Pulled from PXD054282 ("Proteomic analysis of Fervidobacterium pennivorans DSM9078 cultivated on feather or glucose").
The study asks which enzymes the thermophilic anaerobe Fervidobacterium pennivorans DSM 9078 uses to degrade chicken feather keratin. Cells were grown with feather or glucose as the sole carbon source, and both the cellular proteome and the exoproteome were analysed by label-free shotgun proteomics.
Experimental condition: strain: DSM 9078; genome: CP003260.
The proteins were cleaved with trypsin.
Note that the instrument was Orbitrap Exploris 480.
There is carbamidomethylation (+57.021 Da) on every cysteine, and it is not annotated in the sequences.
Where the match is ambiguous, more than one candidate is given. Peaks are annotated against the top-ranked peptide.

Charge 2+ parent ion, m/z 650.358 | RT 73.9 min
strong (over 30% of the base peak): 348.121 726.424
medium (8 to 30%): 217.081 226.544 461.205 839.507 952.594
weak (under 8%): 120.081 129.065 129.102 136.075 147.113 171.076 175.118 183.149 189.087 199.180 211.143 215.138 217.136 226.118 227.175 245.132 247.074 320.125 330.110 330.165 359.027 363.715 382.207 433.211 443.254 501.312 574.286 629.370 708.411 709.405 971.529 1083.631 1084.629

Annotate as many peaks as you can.
175.118 [y1 +R] | 501.312 [y5] | 629.370 [y6 +Q] | 726.424 [y7 +P] | 363.715 [y7 2+] | 839.507 [y8 +L] | 952.594 [y9 +L] | 1083.631 [y10 +M] | 217.081 [b2 +TD] | 348.121 [b3 +M] | 461.205 [b4 +L] | 574.286 [b5 +L] | 330.110 [b3-H2O] | 189.087 [a2] | 320.125 [a3] | 433.211 [a4] | 183.149 [int. LP-CO] | 199.180 [int. LL-CO] | 211.143 [int. LP] | 217.136 [int. ML-CO] | 226.118 [int. PQ] | 227.175 [int. LL] | 245.132 [int. ML] | 247.074 [int. DM] | 382.207 [int. PQGV] | 1084.629 [y10 iso1]

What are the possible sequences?
TDMLLPQGVGLR (0.99)

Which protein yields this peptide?
Permease component of ribose/xylose/arabinose/galactoside ABC-type transporters (Ferpe_1693, H9UE08), residues 158 to 169.

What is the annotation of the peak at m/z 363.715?
You are looking at y7 2+ at m/z 363.715, which corresponds to the last 7 residues (PQGVGLR), charge 2+.

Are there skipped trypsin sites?
Missed cleavages: none.